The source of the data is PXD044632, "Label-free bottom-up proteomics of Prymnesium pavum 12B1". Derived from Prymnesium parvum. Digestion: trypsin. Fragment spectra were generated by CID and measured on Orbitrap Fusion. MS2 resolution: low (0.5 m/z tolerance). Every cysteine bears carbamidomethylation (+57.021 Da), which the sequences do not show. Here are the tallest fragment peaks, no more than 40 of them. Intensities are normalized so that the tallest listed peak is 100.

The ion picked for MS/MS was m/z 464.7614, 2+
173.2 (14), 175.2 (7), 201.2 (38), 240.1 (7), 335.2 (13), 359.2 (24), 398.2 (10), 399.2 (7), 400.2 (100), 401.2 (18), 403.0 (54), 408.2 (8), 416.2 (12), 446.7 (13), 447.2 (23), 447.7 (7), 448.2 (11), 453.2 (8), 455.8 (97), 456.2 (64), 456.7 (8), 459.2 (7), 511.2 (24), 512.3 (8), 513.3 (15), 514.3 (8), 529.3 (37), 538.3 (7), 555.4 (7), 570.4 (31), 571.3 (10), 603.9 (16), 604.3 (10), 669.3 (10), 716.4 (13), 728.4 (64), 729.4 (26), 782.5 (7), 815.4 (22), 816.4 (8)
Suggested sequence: ISGTGLPQR
Confidence: 0.99
PTMs: none
Chemical formula: C39H69N13O13
Theoretical neutral mass: 927.5138 Da
Precursor error: -6.0 ppm
Share of listed intensity explained: 65%
Bonds covered: 6 of 8
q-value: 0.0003
Protein: protein-serine/threonine phosphatase (AB1Y20_009579, A0AB34K651)
Organism: Prymnesium parvum
Neutral mass: 927.508 Da
Assigned peaks:
175.2 y1
400.2 y3
513.3 y4
570.4 y5
728.4 y7
815.4 y8
408.2 y8^2
201.2 b2
359.2 b4
416.2 b5
529.3 b6
240.1 b3-H2O
398.2 b5-H2O
511.2 b6-H2O
173.2 a2
455.8 precursor-H2O^2
401.2 y3+i
571.3 y5+i
729.4 y7+i
816.4 y8+i